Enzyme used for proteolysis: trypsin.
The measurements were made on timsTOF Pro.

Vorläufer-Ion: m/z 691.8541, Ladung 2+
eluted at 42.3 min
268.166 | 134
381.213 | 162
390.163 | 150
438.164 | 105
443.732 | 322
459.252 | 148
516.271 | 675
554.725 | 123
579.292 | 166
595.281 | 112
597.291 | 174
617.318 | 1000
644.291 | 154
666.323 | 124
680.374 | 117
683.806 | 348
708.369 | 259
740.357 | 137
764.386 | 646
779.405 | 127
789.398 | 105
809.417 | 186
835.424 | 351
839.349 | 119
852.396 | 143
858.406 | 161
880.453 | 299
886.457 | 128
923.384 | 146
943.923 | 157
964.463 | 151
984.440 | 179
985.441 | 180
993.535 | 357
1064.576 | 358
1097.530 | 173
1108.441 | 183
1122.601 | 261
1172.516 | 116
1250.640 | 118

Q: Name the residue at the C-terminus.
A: Asparagine (N)

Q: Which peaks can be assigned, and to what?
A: 268.166 b(3)-H2O; 390.163 y(4); 597.291 y(12)-NH3 2+; 680.374 a(7); 708.369 b(7); 809.417 b(8); 880.453 b(9); 984.440 y(10); 985.441 y(10) isotope; 993.535 b(10); 1064.576 b(11); 1097.530 y(11); 1250.640 b(13)

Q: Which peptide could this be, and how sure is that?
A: ATILGDHTALAGEN
Est. probability: 99%

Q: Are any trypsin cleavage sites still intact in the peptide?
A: Count: 0.

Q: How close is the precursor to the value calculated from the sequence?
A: Error +7.1 ppm vs. calculated m/z 691.8492.

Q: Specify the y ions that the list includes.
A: y4, y10 and y11.

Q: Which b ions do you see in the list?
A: b7, b8, b9, b10, b11 and b13.